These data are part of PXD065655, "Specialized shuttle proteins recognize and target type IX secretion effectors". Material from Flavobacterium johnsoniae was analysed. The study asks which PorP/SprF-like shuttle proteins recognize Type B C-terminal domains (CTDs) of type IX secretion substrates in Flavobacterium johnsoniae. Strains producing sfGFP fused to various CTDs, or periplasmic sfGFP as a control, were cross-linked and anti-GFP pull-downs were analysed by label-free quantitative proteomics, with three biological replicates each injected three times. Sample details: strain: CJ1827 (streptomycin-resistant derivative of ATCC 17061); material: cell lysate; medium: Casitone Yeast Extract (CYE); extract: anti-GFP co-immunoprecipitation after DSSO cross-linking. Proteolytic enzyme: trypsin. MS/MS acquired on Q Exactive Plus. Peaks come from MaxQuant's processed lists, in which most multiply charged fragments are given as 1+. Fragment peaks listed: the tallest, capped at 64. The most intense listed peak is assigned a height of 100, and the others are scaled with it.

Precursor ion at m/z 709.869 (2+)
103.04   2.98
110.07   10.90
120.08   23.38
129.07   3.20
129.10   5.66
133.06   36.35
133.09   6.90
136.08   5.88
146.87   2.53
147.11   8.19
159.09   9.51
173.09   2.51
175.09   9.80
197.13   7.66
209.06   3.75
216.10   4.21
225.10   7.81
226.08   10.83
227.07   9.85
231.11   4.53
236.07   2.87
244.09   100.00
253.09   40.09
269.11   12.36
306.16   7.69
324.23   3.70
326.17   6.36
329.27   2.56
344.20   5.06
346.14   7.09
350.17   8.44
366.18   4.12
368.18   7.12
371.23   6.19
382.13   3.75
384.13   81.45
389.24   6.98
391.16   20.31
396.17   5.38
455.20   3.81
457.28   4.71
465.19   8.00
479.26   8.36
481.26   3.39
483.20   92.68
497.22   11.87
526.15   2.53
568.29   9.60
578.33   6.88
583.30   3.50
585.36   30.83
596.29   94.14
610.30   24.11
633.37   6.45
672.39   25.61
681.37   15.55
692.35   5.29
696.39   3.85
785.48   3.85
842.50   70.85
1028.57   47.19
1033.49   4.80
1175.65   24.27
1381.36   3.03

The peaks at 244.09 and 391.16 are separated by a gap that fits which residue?
The residue mass of phenylalanine (F) is 147.07, which matches the gap of 147.07.

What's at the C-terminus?
That is lysine (K).

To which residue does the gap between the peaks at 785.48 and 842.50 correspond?
That is a gap of 57.02, so it matches glycine (G) (residue mass 57.02).

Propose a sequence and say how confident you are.
DQFWGLSPVELK [confident]

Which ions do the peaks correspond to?
120.08 F immonium | 129.10 y1-H2O | 147.11 y1 | 159.09 W immonium | 216.10 a2 | 226.08 b2-H2O | 227.07 b2-NH3 | 244.09 b2 | 326.17 int(PVE) | 371.23 y3-H2O | 389.24 y3 | 391.16 b3 | 585.36 y5 | 672.39 y6 | 785.48 y7 | 842.50 y8 | 1028.57 y9 | 1175.65 y10

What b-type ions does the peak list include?
b2 and b3.